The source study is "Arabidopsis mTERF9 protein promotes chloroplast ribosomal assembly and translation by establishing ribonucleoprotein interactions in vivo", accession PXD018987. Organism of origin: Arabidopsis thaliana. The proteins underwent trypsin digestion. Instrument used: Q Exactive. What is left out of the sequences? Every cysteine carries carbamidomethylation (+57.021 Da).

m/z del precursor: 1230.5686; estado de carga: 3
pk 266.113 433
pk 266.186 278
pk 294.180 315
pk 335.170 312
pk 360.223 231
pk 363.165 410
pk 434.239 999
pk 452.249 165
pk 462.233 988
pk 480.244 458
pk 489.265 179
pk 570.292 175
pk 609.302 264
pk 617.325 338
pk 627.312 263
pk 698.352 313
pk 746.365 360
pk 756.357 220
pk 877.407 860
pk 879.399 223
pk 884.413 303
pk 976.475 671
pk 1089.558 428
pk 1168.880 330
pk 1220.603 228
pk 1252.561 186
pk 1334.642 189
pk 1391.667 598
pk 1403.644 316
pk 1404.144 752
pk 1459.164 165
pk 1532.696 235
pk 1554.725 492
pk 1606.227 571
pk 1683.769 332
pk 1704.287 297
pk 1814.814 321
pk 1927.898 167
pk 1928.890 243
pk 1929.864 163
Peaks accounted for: y3 (360.223), y4 (489.265), y5 (617.325), y6 (746.365), y7 (877.407), y8 (976.475), y9 (1089.558), y10 (1220.603), y11 (1334.642), y12 (1391.667), y13 (1554.725), y14 (1683.769), y15 (1814.814), y16 (1927.898), y23 2+ (1403.644), b5 (480.244), b6 (627.312), b7 (756.357), b8 (884.413), y24-NH3 2+ (1459.164), b3-H2O (266.113), b4-H2O (363.165), b5-H2O (462.233), b6-H2O (609.302), a5 (452.249), internal PPV (294.180), internal PPVFE (570.292), internal PPVFEQ (698.352), y23 2+ M+1 (1404.144), y16 M+1 (1928.890)
Best hit: EGPPVFEQPEMTYEKLMEYGNMLVMEQENVK, probability 99%
Modifications: none
Formula: C162H249N37O53S4
Calculated mass: 3688.6809 Da
Cleavages seen: 18 of 30
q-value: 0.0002